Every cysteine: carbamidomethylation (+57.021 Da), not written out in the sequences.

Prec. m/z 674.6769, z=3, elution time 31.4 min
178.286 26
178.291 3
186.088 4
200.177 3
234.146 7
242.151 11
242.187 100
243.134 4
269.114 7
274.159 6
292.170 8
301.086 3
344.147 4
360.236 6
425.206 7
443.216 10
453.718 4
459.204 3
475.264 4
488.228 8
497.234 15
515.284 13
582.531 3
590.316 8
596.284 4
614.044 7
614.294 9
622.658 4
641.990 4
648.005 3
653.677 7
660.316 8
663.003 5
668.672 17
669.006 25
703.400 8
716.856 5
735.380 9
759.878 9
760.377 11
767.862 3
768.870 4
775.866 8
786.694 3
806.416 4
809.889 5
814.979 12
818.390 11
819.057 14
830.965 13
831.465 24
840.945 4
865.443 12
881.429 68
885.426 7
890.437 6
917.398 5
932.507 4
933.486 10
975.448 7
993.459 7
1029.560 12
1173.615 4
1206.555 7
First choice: VSLHM[+15.9949]HQGSPTQIADAVSK
P(correct): 99%
Modified residues: oxidation on M5; Theoretical neutral mass: 2021.0000 Da; Explained intensity: 29%; Bond coverage: 9 of 18; Protein match: HTH-type transcriptional regulator CysB (cysB, P0A9F5); Species: Escherichia coli; Observed mass: 2021.009 Da; Stretches of unproven order: V1-Q7, A14-D15, A16-V17, S18-K19
Ions assigned: precursor-NH3 3+ = 669.006 | y8 = 831.465 | precursor-H2O 3+ = 668.672 | b9 2+ = 497.234 | y10 2+ = 515.284 | y10 = 1029.560 | b9-H2O 2+ = 488.228 | y6 = 590.316 | b12 2+ = 660.316 | y7 = 703.400 | b9-H2O = 975.448 | b9 = 993.459 | b7 2+ = 425.206 | y2 = 234.146 | b15 2+ = 809.889 | b13 2+ = 716.856 | y12 = 1173.615 | b11 2+ = 596.284 | b8 2+ = 453.718 | y9 = 932.507

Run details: The sample was sourced from Escherichia coli. The sample: fraction: peptide SEC fraction 9. Peptides were generated by digestion with trypsin. Instrument = Orbitrap Fusion Lumos; fragmentation = HCD.